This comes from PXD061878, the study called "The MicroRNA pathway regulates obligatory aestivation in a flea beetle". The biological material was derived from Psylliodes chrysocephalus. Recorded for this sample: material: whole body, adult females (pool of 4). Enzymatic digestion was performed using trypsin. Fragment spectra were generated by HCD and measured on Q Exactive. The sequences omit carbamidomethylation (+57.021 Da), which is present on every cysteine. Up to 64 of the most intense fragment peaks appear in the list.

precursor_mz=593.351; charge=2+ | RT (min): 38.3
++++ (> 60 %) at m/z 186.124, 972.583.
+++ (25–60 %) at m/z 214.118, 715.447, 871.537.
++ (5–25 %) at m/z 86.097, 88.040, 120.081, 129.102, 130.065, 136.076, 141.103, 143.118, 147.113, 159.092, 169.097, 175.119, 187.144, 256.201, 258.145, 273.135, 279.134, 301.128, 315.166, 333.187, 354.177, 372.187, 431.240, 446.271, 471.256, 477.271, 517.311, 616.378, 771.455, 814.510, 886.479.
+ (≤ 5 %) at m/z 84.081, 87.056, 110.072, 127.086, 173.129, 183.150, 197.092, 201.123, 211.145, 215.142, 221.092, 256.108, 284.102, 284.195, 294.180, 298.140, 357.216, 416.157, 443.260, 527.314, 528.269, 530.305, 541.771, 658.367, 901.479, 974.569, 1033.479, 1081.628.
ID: NVTGVVVAIGTR, 99%
Elemental formula: C51H92N16O16 | Calculated monoisotopic mass: 1184.6877 Da | Intensity explained: 64% | Cleavages seen: 9 of 11 | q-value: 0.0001 | Protein match: NAD(P)-binding domain-containing protein (PSYICH_LOCUS10499, A0A9P0D0A7) | Position in protein: 65-76 | Precursor neutral mass: 1184.687 Da | Residues whose order the peaks leave open: N1-V2, G10-T11
Labelled peaks: [(186.124, "a2"), (972.583, "y10"), (214.118, "b2"), (715.447, "y7"), (871.537, "y9"), (616.378, "y6"), (86.097, "L/I immonium"), (517.311, "y5"), (315.166, "b3"), (333.187, "y3"), (258.145, "VTG internal"), (814.510, "y8"), (175.119, "y1"), (372.187, "b4"), (446.271, "y4"), (354.177, "b4-H2O"), (471.256, "b5"), (201.123, "VT internal"), (284.195, "VAI internal"), (357.216, "VTGV internal"), (443.260, "a5"), (197.092, "b2-NH3"), (87.056, "a1"), (298.140, "b3-NH3"), (173.129, "VT-CO internal")]